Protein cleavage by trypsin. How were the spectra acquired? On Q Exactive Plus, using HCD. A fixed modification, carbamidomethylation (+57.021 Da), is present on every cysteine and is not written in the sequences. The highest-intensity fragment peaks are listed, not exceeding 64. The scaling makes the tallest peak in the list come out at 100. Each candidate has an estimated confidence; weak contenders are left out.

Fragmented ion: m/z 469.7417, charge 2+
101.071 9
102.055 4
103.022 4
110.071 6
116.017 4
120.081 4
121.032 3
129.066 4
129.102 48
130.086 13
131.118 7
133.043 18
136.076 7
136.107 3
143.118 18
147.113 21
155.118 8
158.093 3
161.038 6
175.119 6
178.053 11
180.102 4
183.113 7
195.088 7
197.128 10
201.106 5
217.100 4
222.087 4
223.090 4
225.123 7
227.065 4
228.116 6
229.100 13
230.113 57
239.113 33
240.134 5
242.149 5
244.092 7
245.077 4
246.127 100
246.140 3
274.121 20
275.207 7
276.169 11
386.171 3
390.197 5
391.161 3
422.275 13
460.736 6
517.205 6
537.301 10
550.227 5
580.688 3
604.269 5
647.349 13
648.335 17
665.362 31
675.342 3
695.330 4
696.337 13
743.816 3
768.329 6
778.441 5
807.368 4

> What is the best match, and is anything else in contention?
1. CIQDFKK	secure

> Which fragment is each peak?
imm Q 101.071 | imm F 120.081 | y1-H2O 129.102 | y1-NH3 130.086 | a1 133.043 | y1 147.113 | internal IQ 242.149 | internal QD 244.092 | a2 246.127 | b2 274.121 | y2 275.207 | internal FK 276.169 | internal QDF 391.161 | y3 422.275 | precursor-H2O++ 460.736 | b4 517.205 | y4 537.301 | y5-H2O 647.349 | y5-NH3 648.335 | y5 665.362 | y6 778.441

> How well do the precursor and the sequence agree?
Using the theoretical m/z of 469.7418, one obtains an error of -0.3 ppm.

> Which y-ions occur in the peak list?
y1, y2, y3, y4, y5 and y6.

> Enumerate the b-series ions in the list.
b2 and b4.